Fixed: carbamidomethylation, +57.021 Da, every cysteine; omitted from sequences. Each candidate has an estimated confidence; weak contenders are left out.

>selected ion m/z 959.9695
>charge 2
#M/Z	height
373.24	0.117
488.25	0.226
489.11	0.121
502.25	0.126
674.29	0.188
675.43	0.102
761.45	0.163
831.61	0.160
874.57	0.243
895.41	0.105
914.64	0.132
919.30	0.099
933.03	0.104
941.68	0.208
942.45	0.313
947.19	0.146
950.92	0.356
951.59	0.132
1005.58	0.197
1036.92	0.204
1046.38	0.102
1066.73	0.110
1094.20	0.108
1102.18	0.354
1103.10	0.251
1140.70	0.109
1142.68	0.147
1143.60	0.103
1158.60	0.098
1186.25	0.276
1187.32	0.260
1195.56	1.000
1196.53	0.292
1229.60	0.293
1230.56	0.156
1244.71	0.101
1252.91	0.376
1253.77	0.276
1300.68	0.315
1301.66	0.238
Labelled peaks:
mz,ion
674.29,y6
761.45,y7
874.57,y8
1005.58,y9
1142.68,y10
1229.60,y11
1300.68,y12
831.61,y15++
895.41,y17++
1158.60,b11
502.25,b5-H2O
950.92,parent-H2O++
675.43,y6 13C
1143.60,y10 13C
1230.56,y11 13C
1301.66,y12 13C
Suggested sequence: EGAFDVASHMLSELLGSR (prob. 0.99)
Mods: none | Molecular formula: C82H131N23O28S | Monoisotopic mass: 1917.9255 Da | Error: -0.5 ppm | Protein: Lipoxygenase (KP509_38G012900, A0A8T2Q1X5) | Position in protein: 90-107 | Taxon: Ceratopteris richardii | Precursor neutral mass: 1917.924 Da | Order not fixed by the main ion series: G2-A3, F4-V6, E13-R18

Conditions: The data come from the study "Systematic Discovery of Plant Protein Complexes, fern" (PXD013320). Material from Ceratopteris richardii was analysed. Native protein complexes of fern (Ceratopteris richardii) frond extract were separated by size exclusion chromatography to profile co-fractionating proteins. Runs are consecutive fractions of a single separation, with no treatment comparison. Conditions of this sample: run type: fraction series; material: frond extract; extract: native extract, size exclusion chromatography. Protease used: trypsin. Instrument | Orbitrap Fusion. Expect fragment mass errors of up to 0.5 m/z.